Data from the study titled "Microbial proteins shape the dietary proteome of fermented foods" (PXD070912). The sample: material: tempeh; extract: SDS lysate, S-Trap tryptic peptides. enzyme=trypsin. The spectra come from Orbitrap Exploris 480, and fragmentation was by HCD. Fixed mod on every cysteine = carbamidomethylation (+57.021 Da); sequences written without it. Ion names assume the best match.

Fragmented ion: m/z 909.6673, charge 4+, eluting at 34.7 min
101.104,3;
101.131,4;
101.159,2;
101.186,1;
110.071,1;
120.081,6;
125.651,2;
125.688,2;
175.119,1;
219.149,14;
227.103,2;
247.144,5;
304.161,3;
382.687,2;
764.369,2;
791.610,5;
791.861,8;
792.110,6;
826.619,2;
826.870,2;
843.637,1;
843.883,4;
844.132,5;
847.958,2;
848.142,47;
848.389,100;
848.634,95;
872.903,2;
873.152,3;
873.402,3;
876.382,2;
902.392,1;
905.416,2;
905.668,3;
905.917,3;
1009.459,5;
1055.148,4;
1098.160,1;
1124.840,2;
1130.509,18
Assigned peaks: 110.071 [immonium H] | 120.081 [immonium F] | 175.119 [y1] | 219.149 [a2] | 247.144 [b2] | 304.161 [y2] | 382.687 [y6^2+] | 764.369 [y6] | 872.903 [y28^4+] | 873.152 [y28^4+ 13C] | 873.402 [y28^4+ 13C2] | 905.416 [prec-17^4+] | 905.668 [prec-17^4+ 13C] | 905.917 [prec-17^4+ 13C2] | 1009.459 [y24^3+] | 1055.148 [y25^3+] | 1098.160 [y26^3+] | 1130.509 [y27^3+]
Assignment: FVPEHGEQQHEEEEREREHPQPHPPHEER (90%)
Molecular formula: C154H223N51O53
Theoretical neutral mass: 3634.6322 Da
Share of listed intensity explained: 21%
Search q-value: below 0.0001
Residues whose order the peaks leave open: G6-H23, P24-E27